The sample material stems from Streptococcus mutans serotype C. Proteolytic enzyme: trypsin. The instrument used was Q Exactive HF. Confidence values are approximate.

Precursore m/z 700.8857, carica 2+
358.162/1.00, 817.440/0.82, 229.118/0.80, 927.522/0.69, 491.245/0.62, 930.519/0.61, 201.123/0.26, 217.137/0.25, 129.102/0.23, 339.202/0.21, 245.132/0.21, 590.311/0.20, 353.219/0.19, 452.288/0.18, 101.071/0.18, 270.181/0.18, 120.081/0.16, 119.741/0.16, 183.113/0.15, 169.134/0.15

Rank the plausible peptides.
1. LDEIINLVSQEK, probability 99%

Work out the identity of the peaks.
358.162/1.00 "b3", 817.440/0.82 "y7", 229.118/0.80 "b2", 927.522/0.69 "?", 491.245/0.62 "y4", 930.519/0.61 "y8", 201.123/0.26 "a2", 217.137/0.25 "?", 129.102/0.23 "y1-H2O", 339.202/0.21 "?", 245.132/0.21 "?", 590.311/0.20 "y5", 353.219/0.19 "?", 452.288/0.18 "?", 101.071/0.18 "Q immonium", 270.181/0.18 "?", 120.081/0.16 "?", 119.741/0.16 "?", 183.113/0.15 "?", 169.134/0.15 "?"

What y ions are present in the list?
y4, y5, y7 and y8.